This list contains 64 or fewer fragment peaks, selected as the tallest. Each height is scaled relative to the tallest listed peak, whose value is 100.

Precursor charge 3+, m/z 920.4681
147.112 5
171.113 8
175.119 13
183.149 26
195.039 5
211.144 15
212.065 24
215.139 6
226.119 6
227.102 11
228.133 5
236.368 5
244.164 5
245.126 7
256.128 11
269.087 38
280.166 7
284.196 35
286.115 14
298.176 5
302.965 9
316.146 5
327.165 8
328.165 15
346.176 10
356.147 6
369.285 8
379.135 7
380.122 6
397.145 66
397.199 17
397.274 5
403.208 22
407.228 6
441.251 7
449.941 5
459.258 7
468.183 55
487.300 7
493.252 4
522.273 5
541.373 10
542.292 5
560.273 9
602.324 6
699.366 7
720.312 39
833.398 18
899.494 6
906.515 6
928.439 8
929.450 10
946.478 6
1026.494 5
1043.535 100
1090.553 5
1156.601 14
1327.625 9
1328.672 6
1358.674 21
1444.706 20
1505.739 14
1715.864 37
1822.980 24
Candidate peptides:
* NNGQAPFTITPIFSDLPILGMEPMR (90%)
Modifications: none; Chemical formula: C124H195N31O36S2; Theoretical neutral mass: 2758.3822 Da; Mass error: +0.1 ppm; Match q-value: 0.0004; Neutral mass: 2758.382 Da; Order taken from the database: N1-G3, Q4-T10, P11-I12, S14-D15, G20-E22, P23-M24
Explained peaks: 175.12 -> y1 +R, 403.21 -> y3 +PM, 720.31 -> y6 +GME, 833.40 -> y7 +L, 946.48 -> y8 +I, 1043.54 -> y9 +P, 522.27 -> y9++, 1156.60 -> y10 +L, 1358.67 -> y12 +SD, 1505.74 -> y13 +F, 1715.86 -> y15 +PI, 286.12 -> b3 +NNG, 929.45 -> y8-NH3, 212.07 -> b2-NH3, 269.09 -> b3-NH3, 397.15 -> b4-NH3, 468.18 -> b5-NH3, 1026.49 -> b10-H2O, 171.11 -> internal-LG, 183.15 -> internal-PI-CO, 211.14 -> internal-PI, 215.14 -> internal-TI, 227.10 -> internal-EP, 245.13 -> internal-PF, 284.20 -> internal-ILG, 316.15 -> internal-SDL, 328.17 -> internal-PFT-H2O, 346.18 -> internal-PFT, 459.26 -> internal-PFTI

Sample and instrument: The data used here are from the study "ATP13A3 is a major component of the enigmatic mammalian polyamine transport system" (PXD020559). The sample originates from Cricetulus griseus. The study asks why mutant Chinese hamster ovary cells (CHO-MG) take up less polyamine and resist the polyamine synthesis inhibitor MGBG. Label-free membrane proteomics compared four biological replicates each of wild-type CHO and CHO-MG cells, alongside genome sequencing and knockdown or complementation of ATP13A3. Conditions of this sample: strain: CHO cells; material: cells; extract: membrane fraction. Digest: trypsin. The instrument used was Q Exactive HF. Fragment m/z values are singly charged equivalents where a charge could be assigned, and as recorded otherwise.